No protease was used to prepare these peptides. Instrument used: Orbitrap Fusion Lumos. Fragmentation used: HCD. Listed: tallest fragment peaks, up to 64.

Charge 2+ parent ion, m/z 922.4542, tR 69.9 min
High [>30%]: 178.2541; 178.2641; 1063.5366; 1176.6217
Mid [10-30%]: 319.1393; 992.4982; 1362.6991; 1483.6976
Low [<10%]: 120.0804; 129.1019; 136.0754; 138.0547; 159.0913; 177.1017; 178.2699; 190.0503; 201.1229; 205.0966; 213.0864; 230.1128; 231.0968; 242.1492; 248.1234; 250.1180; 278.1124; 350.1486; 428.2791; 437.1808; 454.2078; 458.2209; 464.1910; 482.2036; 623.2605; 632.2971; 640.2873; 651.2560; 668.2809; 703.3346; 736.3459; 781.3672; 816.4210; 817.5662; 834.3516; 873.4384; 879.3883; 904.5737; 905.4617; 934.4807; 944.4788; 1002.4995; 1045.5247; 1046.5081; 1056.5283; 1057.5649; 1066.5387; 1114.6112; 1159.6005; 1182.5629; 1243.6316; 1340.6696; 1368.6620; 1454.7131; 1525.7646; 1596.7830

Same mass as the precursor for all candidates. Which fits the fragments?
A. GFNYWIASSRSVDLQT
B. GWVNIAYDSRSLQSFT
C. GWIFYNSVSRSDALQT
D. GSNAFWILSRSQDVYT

A, peptide GFNYWIASSRSVDLQT. Matched b and y ions: 16 for A, 1 for B, 6 for C and 0 for D.

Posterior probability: 99%
Annotated peaks:
immonium F: 120.0804
immonium Y: 136.0754
immonium W: 159.0913
a2+: 177.1017
b2+: 205.0966
y2-H2O+: 230.1128
y2-NH3+: 231.0968
internal LQ: 242.1492
y2+: 248.1234
internal NY-CO: 250.1180
internal NY: 278.1124
b3+: 319.1393
internal YW: 350.1486
a4+: 454.2078
y4-H2O+: 458.2209
b4-H2O+: 464.1910
b4+: 482.2036
a5+: 640.2873
b5-NH3+: 651.2560
b5+: 668.2809
b6+: 781.3672
y8+: 905.4617
y9+: 992.4982
y10-H2O+: 1045.5247
y10-NH3+: 1046.5081
y10+: 1063.5366
y11-NH3+: 1159.6005
y11+: 1176.6217
b10+: 1182.5629
a12+: 1340.6696
y12+: 1362.6991
b12+: 1368.6620
b13+: 1483.6976
y13+: 1525.7646
b14+: 1596.7830